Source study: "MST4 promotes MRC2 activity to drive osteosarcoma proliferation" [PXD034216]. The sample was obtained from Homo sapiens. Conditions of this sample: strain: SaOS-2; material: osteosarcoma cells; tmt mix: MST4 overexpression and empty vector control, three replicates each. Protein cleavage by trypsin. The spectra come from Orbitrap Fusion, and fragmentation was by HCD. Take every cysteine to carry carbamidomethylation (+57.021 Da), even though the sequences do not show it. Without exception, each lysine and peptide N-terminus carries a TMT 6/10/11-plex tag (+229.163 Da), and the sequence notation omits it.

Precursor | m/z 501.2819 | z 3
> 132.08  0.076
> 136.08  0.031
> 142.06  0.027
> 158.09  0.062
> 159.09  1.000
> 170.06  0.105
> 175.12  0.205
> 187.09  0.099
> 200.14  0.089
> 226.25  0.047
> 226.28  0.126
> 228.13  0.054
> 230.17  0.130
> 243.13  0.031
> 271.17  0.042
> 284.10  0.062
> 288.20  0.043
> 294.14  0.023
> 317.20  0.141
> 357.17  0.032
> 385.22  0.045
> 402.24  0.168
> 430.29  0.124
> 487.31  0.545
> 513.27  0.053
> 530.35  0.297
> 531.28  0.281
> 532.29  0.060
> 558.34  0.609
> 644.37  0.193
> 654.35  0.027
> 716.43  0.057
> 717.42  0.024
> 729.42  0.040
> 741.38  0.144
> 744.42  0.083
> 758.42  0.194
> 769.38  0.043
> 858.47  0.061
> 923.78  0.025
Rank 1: SLGAWNLENLR
Confidence: confident
PTMs: only the fixed ones | Chemical formula: C64[13C]4H109N18[15N]O19 | Mass error: -0.9 ppm | Bond coverage: 9 of 10 | Source protein: Nestin (NES, P48681) | Position in protein: 894-904 | Taxon: Homo sapiens | Precursor neutral mass: 1500.824 Da | Order not shown by the fragments: L7-E8
Labelled peaks:
> 132.08  0.076 <?>
> 136.08  0.031 <?>
> 142.06  0.027 <?>
> 158.09  0.062 <y1-NH3+>
> 159.09  1.000 <immonium W>
> 170.06  0.105 <?>
> 175.12  0.205 <y1+>
> 187.09  0.099 <?>
> 200.14  0.089 <internal NL-CO>
> 226.25  0.047 <?>
> 226.28  0.126 <?>
> 228.13  0.054 <internal NL>
> 230.17  0.130 <tag ion>
> 243.13  0.031 <internal LE>
> 271.17  0.042 <y2-NH3+>
> 284.10  0.062 <?>
> 288.20  0.043 <y2+>
> 294.14  0.023 <?>
> 317.20  0.141 <b1+>
> 357.17  0.032 <internal NLE>
> 385.22  0.045 <y3-NH3+>
> 402.24  0.168 <y3+>
> 430.29  0.124 <b2+>
> 487.31  0.545 <b3+>
> 513.27  0.053 <y4-H2O+>
> 530.35  0.297 <a4+>
> 531.28  0.281 <?>
> 532.29  0.060 <?>
> 558.34  0.609 <b4+>
> 644.37  0.193 <y5+>
> 654.35  0.027 <?>
> 716.43  0.057 <a5+>
> 717.42  0.024 <?>
> 729.42  0.040 <?>
> 741.38  0.144 <y6-NH3+>
> 744.42  0.083 <b5+>
> 758.42  0.194 <y6+>
> 769.38  0.043 <?>
> 858.47  0.061 <b6+>
> 923.78  0.025 <?>